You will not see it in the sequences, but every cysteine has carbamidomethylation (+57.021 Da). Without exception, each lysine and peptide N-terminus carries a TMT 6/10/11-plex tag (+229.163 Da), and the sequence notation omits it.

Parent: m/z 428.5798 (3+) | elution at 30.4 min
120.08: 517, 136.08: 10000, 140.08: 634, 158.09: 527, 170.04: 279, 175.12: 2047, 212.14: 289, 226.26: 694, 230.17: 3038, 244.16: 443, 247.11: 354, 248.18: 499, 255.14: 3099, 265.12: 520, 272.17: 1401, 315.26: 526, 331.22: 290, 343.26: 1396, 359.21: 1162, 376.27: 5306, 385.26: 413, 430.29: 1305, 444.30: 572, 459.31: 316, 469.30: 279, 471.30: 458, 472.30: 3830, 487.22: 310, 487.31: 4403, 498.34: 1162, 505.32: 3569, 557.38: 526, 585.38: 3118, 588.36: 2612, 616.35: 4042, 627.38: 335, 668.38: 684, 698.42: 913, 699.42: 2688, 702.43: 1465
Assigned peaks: Y immonium 136.08 | intact tag 230.17 | y2-H2O²⁺ 244.16 | a1 315.26 | b1 343.26 | y1 376.27 | b2 430.29 | a3 459.31 | b3-H2O 469.30 | b3 487.31 | y2 505.32 | a4 588.36 | b4 616.35 | y3 668.38
Suggested sequence: LSGEYEK, probability 99%
Formula: C52[13C]8H96N10[15N]2O18; Calculated mass: 1282.7175 Da; Matched intensity: 57%; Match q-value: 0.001; Source protein: Heat shock 70 kDa protein 4 (HSPA4, P34932); Residues: 632-638; Taxon: Homo sapiens; Precursor neutral mass: 1282.718 Da

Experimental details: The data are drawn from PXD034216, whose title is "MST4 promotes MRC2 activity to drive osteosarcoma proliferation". Sample organism: Homo sapiens. Sample conditions: strain: SaOS-2; material: osteosarcoma cells; tmt mix: MST4 overexpression and empty vector control, three replicates each. Cleavage enzyme: trypsin. Fragment spectra were generated by HCD and measured on Orbitrap Fusion.